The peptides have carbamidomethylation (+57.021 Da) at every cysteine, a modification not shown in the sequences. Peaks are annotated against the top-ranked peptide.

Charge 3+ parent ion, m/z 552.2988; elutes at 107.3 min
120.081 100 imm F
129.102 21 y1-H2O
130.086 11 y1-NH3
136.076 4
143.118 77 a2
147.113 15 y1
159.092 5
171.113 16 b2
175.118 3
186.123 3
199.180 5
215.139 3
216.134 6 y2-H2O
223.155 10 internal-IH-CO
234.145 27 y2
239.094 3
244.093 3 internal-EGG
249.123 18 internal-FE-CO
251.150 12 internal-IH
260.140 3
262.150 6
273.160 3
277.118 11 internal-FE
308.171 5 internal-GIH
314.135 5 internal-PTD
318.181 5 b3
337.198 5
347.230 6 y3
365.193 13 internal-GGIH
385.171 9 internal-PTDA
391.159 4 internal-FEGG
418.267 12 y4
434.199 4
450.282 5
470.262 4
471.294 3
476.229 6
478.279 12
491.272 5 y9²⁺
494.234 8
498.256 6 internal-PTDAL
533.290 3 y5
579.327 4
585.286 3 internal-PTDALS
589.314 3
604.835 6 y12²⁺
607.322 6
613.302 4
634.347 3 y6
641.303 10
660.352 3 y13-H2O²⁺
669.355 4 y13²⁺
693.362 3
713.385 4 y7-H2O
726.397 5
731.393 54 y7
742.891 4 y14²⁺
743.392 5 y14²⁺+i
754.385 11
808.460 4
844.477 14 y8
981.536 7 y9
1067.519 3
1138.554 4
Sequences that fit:
* GLFEGGIHLPTDALSK (confidence 99%)
Elemental formula: C75H119N19O23
Calculated mass: 1653.8726 Da
Cleavages seen: 12 of 15
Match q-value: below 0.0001
From protein: Lipoxygenase (LOX9, I1KH67)
Organism: Glycine max

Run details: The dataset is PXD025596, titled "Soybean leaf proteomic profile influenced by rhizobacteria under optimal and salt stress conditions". The sample derives from Glycine max. Leaf protein extracted with a plant total protein kit after methanol/acetone washes, tryptic digestion, shotgun LC-MS/MS on Orbitrap, Mascot search against soybean RefSeq. Proteolysis was carried out with trypsin. Which instrument? Q Exactive HF.